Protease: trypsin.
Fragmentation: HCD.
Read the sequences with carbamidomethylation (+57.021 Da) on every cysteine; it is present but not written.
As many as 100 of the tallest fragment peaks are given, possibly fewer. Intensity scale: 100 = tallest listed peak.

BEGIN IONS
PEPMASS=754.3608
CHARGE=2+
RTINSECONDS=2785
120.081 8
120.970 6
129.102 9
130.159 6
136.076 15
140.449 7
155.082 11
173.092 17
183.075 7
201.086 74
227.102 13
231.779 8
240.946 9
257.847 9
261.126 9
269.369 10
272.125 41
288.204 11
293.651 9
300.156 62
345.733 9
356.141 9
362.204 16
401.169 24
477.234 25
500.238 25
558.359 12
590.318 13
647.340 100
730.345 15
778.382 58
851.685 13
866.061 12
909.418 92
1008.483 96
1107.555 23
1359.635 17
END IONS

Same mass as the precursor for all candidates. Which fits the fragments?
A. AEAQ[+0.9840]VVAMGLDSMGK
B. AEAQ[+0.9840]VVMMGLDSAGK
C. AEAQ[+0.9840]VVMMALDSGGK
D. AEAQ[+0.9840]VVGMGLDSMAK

Selected: B, AEAQ[+0.9840]VVMMGLDSAGK.

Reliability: confident, 99%
Interpreted peaks: 129.102 -> y1-H2O, 173.092 -> a2, 183.075 -> b2-H2O, 201.086 -> b2, 272.125 -> b3, 300.156 -> int. AQ[+0.9840]V, 362.204 -> y4, 401.169 -> b4, 477.234 -> y5, 500.238 -> b5, 590.318 -> y6, 647.340 -> y7, 730.345 -> b7, 778.382 -> y8, 909.418 -> y9, 1008.483 -> y10, 1107.555 -> y11